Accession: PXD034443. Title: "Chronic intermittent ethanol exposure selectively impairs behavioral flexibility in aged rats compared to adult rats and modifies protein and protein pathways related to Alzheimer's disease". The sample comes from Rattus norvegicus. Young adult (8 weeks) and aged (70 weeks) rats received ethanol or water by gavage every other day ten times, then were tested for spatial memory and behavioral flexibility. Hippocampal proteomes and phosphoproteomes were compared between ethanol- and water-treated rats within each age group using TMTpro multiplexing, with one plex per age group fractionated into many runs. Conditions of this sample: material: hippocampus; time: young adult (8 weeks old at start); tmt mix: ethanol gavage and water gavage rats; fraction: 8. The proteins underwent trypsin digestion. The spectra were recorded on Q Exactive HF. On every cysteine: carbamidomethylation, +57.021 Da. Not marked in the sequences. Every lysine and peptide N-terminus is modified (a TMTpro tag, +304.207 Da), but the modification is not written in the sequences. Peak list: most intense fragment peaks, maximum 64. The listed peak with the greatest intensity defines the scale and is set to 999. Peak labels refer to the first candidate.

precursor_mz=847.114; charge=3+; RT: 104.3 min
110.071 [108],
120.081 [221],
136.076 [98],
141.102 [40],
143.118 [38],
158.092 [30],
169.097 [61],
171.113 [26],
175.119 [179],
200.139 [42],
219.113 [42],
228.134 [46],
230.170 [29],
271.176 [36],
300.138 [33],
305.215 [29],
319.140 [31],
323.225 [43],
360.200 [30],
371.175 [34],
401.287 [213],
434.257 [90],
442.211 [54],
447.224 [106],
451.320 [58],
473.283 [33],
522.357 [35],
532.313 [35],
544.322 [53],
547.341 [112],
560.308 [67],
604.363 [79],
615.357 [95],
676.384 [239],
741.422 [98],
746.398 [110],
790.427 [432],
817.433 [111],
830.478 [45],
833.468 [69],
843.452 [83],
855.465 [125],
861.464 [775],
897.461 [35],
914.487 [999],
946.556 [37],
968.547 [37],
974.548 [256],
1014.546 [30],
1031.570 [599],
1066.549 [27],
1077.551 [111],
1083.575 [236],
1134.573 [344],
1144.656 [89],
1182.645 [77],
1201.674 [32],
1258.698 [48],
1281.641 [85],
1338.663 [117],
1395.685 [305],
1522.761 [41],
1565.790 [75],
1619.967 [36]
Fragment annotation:
y9+: 914.487
b5+: 861.464
b7+: 1031.570
b4+: 790.427
y11+: 1134.573
y14+: 1395.685
b6+: 974.548
b3+: 676.384
imm. F: 120.081
y1+: 175.119
y13+: 1338.663
b2+: 547.341
y8+: 817.433
y10+: 1077.551
y7+: 746.398
imm. Y: 136.076
y6+: 615.357
b1+: 434.257
b8+: 1144.656
y12+: 1281.641
b5-H2O+: 843.452
y16+: 1565.790
a5+: 833.468
internal PA: 169.097
internal PAMAA: 442.211
y5+: 544.322
b10+: 1258.698
internal IN: 228.134
internal IN-CO: 200.139
internal PA-CO: 141.102
internal LG-CO: 143.118
a6+: 946.556
y9-NH3+: 897.461
internal PAMA: 371.175
y4+: 473.283
internal PAM: 300.138
b9+: 1201.674
internal GGFG: 319.140
y1-NH3+: 158.092
y3+: 360.200
b7-NH3+: 1014.546
intact tag: 305.215
internal LG: 171.113
Candidate: ELENALGIGGFGYPAMAAINAR
Estimated confidence: very strong
Close rivals: -
Modifications: only the fixed ones
Chemical formula: C107[13C]7H180N28[15N]2O33S
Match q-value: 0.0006
Specificity: one end was not made by the enzyme